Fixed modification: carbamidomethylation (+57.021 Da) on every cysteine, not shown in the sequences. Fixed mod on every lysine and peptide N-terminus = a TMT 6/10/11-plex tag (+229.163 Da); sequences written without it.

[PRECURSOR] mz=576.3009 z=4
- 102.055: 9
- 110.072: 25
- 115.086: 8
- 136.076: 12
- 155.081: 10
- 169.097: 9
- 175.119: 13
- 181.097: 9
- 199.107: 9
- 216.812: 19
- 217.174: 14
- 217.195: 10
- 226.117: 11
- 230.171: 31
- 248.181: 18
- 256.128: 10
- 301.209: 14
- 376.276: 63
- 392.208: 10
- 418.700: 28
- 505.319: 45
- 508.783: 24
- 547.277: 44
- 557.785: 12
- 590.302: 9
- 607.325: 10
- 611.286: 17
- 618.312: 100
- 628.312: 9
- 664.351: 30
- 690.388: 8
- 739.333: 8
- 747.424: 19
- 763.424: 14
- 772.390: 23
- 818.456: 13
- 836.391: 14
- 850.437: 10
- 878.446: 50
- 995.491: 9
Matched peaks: y(1) +K 376.276; y(2) +E 505.319; y(4) +NA 690.388; y(5) +G 747.424; y(6) +A 818.456; y(8)²⁺ +PT 508.783; y(17)²⁺ 878.446; b(3) +DMA 547.277; b(4) +A 618.312; b(6) +PG 772.390; int PG 155.081; int AP 169.097; int PT-H2O 181.097; int PT 199.107; int APG 226.117; int PGT 256.128; imm(E) 102.055; intact tag 230.171
Ranked matches:
  DMAAPGTSSAPAPTAGNAEK (confidence 90%)
Matched intensity: 61%
Bonds covered: 9 of 19
Protein: Probable ATP-dependent RNA helicase DDX46 (Ddx46, Q62780)
Position in protein: 829-848
Organism: Rattus norvegicus
Measured neutral mass: 2301.174 Da
Order not fixed by the main ion series: D1-A3, P5-G6, T7-A12, P13-T14, N17-A18

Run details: The sample material stems from Rattus norvegicus. Experimental condition: material: adenohypophysis; multiplexed conditions: negative control and GnRH (gonadorelin) treated. The proteins had been digested by trypsin. Run on Q Exactive HF, fragmented with HCD.